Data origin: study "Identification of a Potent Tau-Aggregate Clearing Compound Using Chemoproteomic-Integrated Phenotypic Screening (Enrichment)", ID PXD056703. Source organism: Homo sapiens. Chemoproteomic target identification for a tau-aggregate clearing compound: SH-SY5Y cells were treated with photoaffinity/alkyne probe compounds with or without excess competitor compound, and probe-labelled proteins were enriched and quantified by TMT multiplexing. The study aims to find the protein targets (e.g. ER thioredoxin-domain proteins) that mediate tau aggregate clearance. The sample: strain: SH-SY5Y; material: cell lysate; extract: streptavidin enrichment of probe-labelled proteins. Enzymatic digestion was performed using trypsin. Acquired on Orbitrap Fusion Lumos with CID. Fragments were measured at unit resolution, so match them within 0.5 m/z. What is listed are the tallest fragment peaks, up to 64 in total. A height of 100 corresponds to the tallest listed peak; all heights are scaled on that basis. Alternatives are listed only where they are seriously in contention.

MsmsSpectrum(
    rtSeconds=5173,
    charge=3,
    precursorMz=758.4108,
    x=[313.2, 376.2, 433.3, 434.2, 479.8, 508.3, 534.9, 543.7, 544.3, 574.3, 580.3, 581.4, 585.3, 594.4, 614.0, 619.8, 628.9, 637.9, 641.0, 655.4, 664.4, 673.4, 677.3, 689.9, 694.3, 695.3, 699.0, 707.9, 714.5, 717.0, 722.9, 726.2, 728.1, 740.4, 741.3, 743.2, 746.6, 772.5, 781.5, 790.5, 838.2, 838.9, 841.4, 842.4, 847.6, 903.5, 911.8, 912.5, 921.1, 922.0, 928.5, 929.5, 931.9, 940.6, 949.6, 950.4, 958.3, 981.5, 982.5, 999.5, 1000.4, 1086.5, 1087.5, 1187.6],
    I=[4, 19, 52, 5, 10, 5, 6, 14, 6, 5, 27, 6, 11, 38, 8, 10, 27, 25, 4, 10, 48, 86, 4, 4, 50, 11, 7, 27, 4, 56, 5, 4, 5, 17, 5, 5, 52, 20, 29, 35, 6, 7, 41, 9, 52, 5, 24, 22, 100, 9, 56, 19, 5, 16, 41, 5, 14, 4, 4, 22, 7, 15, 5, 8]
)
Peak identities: b16^2+ 921.1, b12^2+ 673.4, b13^2+ 717.0, y6 928.5, b15^2+ 847.6, y2 433.3, y4 694.3, b12-18^2+ 664.4, y5 841.4, b17^2+ 949.6, y9^2+ or b10^2+ 594.4, b14^2+ 790.5, b14-18^2+ 781.5, b11-18^2+ 628.9, b13-18^2+ 707.9, y3 580.3, b11^2+ 637.9, y7 999.5, y1 376.2, y6 isotope 929.5, b5-18 740.4, b17-18^2+ 940.6, y8 or b9 1086.5, y17^2+ 958.3, b9^2+ or y8^2+ 543.7, b10-18^2+ or y9-18^2+ 585.3, y4 isotope 695.3, b7^2+ 479.8, y5 isotope 842.4, y9 or b10 1187.6, y7 isotope 1000.4, y3 isotope 581.4, b3 574.3, b8^2+ 508.3, y2 isotope 434.2, y7-17 982.5, y7-18 981.5, y4-17 677.3
Top candidate: K(tmt)TDPSSLGATSASFNFGK(tmt), probability 55%; alternatively (tmt)-KTDPSSLGATSASFNFGK(tmt), probability 40%
From protein: Nuclear pore complex protein Nup50 (NUP50, Q9UKX7)